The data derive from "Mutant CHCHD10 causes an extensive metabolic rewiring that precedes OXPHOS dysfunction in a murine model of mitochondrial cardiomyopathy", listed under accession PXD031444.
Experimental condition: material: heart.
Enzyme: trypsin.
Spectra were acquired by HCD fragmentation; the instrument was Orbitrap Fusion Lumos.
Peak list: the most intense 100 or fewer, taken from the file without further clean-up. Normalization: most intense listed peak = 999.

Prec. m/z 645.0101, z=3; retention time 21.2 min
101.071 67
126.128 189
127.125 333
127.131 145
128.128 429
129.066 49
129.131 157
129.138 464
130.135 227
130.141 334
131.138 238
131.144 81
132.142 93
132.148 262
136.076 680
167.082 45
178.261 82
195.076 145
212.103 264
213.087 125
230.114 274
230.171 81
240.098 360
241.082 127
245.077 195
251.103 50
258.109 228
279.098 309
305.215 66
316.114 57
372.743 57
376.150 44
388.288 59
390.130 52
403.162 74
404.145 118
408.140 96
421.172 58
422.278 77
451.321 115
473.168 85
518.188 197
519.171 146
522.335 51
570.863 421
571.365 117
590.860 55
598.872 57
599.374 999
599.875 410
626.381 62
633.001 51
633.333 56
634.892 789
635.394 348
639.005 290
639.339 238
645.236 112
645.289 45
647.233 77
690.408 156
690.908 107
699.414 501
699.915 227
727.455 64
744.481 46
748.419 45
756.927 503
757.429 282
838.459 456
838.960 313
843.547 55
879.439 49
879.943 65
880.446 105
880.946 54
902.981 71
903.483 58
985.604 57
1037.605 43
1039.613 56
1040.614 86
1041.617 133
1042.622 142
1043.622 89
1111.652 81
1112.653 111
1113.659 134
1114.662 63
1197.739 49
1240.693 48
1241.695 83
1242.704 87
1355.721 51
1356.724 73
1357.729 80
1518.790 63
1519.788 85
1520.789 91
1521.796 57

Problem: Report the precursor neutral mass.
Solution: From (m/z − 1.00728) × 3 we get 1932.008 Da.

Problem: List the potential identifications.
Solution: QEYDEAGPSIVHRK(tmtpro)
Conf.: 99%
Alternative assignments: -

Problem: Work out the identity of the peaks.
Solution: 451.321 = y1+, 744.481 = y3+, 372.743 = y3++, 843.547 = y4+, 422.278 = y4++, 522.335 = y6++, 570.863 = y7++, 1197.739 = y8+, 599.374 = y8++, 634.892 = y9++, 699.414 = y10++, 756.927 = y11++, 838.459 = y12++, 902.981 = y13++, 258.109 = b2+, 421.172 = b3+, 727.455 = y3-NH3+, 590.860 = y8-NH3++, 626.381 = y9-NH3++, 690.408 = y10-H2O++, 748.419 = y11-NH3++, 240.098 = b2-H2O+, 241.082 = b2-NH3+, 403.162 = b3-H2O+, 404.145 = b3-NH3+, 518.188 = b4-H2O+, 519.171 = b4-NH3+, 647.233 = b5-H2O+, 101.071 = a1+, 230.114 = a2+, 639.005 = parent-H2O+++, 129.066 = AG internal, 245.077 = DE internal, 251.103 = YD-CO internal, 279.098 = YD internal, 316.114 = DEA internal, 390.130 = EYD-H2O internal, 408.140 = EYD internal, 136.076 = Y immonium, 305.215 = whole tag, 126.128 = reporter, 127.125 = reporter, 127.131 = reporter, 128.128 = reporter, 129.131 = reporter, 129.138 = reporter, 130.135 = reporter, 130.141 = reporter, 131.138 = reporter, 131.144 = reporter, 132.142 = reporter, 132.148 = reporter, 571.365 = y7++ 13C, 599.875 = y8++ 13C, 635.394 = y9++ 13C, 639.339 = parent-H2O+++ 13C, 690.908 = y10-H2O++ 13C, 699.915 = y10++ 13C, 757.429 = y11++ 13C, 838.960 = y12++ 13C, 903.483 = y13++ 13C

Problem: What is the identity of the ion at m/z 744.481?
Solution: Peak at m/z 744.481, assigned y3+: the last 3 residues (HRK), charge 1+.

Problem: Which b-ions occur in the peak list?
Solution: b2 and b3.

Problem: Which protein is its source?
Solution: Actin, alpha skeletal muscle (Acta1, P68134), residues 362 to 375 (not unique: other genes encoding it, 2).

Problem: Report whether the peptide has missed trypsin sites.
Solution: After R13; 1 in total.